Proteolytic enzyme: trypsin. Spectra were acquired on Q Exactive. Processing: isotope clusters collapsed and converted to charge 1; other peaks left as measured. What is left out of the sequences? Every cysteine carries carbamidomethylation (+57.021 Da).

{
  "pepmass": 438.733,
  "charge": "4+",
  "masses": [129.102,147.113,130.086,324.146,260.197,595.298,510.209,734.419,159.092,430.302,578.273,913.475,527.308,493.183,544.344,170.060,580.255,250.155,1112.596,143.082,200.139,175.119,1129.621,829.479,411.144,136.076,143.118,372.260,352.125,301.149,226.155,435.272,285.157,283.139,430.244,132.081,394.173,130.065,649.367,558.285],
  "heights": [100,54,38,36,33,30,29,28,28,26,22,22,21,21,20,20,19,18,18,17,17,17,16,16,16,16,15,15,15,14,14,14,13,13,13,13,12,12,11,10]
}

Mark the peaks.
| m/z | ion |
|---|---|
| 147.113 | y1 |
| 260.197 | y2 |
| 430.302 | y4 |
| 544.344 | y5 |
| 829.479 | y8 |
| 1129.621 | y11 |
| 324.146 | b2 |
| 510.209 | b4 |
| 129.102 | y1-H2O |
| 130.086 | y1-NH3 |
| 1112.596 | y11-NH3 |
| 285.157 | int. GIN |
| 301.149 | int. DGK |
| 159.092 | imm(W) |

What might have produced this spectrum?
WHEGLDGKDGINGLIK
Probability: 99%
Competing matches: none in contention

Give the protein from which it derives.
MYND-type domain-containing protein (NEMVEDRAFT_v1g196111, A7RER7), residues 228 to 243.